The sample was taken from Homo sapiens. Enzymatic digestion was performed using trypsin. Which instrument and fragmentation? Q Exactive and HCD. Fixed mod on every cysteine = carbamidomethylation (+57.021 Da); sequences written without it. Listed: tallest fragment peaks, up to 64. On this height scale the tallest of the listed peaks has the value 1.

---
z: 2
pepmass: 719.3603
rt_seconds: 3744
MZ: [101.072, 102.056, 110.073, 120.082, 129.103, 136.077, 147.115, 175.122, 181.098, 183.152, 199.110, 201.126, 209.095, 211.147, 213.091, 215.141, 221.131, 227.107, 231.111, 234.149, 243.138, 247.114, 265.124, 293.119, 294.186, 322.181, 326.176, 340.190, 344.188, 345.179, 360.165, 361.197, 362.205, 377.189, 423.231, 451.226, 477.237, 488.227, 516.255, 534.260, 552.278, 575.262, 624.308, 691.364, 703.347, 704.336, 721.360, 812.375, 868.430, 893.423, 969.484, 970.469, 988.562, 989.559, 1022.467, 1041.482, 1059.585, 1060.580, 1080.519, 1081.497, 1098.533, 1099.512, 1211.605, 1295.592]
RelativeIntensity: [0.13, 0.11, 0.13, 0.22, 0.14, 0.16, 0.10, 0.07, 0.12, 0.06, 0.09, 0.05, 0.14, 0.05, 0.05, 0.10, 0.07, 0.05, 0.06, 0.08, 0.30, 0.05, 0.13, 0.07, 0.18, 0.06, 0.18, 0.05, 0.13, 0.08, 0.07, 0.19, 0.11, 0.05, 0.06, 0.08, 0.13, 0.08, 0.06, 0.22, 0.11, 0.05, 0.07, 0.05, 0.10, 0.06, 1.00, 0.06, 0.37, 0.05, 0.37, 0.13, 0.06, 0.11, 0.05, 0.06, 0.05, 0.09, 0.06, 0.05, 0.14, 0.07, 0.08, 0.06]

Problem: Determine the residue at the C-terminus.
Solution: Lysine, symbol K.

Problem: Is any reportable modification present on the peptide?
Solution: No, there is none to report.

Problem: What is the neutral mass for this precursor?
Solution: 1436.706 Da [(m/z − 1.00728) × 2].

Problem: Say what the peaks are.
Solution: 147.12: y1 | 234.15: y2 | 362.21: y3 | 477.24: y4 | 624.31: y5 | 721.36: y6 | 868.43: y7 | 969.48: y8 | 1098.53: y9 | 1211.61: y10 | 227.11: b2 | 340.19: b3 | 129.10: y1-H2O | 345.18: y3-NH3 | 703.35: y6-H2O | 704.34: y6-NH3 | 1080.52: y9-H2O | 1081.50: y9-NH3 | 209.10: b2-H2O | 322.18: b3-H2O | 451.23: b4-H2O | 552.28: b5-H2O | 102.06: a1 | 199.11: a2 | 183.15: internal-PL-CO | 211.15: internal-PL | 215.14: internal-LE-CO | 243.14: internal-LE | 326.18: internal-LET-H2O | 344.19: internal-LET | 101.07: imm Q | 120.08: imm F

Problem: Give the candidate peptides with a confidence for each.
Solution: EPLETFPFDQSK (confidence 99%)